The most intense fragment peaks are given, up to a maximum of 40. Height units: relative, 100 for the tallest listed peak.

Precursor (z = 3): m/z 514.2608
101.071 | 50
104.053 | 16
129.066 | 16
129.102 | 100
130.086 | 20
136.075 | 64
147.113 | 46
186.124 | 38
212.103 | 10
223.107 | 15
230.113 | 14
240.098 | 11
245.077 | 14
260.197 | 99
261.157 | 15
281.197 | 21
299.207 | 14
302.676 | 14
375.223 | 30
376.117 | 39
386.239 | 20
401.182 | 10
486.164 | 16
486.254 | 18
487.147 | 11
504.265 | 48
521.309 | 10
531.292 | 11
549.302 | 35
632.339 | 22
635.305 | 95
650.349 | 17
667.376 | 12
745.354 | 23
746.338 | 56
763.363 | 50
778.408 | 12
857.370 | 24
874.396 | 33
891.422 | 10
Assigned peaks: 147.113 -> y1, 260.197 -> y2, 375.223 -> y3, 504.265 -> y4, 635.305 -> y5, 763.363 -> y6, 891.422 -> y7, 186.124 -> b2, 299.207 -> b3, 386.239 -> b4, 549.302 -> b5, 650.349 -> b6, 778.408 -> b7, 129.102 -> y1-H2O, 130.086 -> y1-NH3, 486.254 -> y4-H2O, 745.354 -> y6-H2O, 746.338 -> y6-NH3, 874.396 -> y7-NH3, 281.197 -> b3-H2O, 531.292 -> b5-H2O, 632.339 -> b6-H2O, 521.309 -> a5, 212.103 -> internal TQ-H2O, 230.113 -> internal TQ, 245.077 -> internal ED, 376.117 -> internal MED, 101.071 -> Imm-Q, 104.053 -> Imm-M, 136.075 -> Imm-Y
Possible identities: {"GKLSYTQQMEDLK": "very high, 99%"}
Modified residues: none; Precursor error: +0.2 ppm; Intensity explained: 88%; Backbone bonds with an ion: 11 of 12; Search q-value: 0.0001; Protein: Myosin-6 (MYH6, P13533); Taxon: Homo sapiens; Neutral mass: 1539.761 Da; Order taken from the database: G1-K2

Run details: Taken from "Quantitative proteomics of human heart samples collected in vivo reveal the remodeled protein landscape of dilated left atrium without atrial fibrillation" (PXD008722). Sample: Homo sapiens. Conditions of this sample: material: right atrium biopsy; clinical group: mitral valve regurgitation; fraction: 4. Protein cleavage by trypsin. MS instrument: Q Exactive | fragmentation: HCD.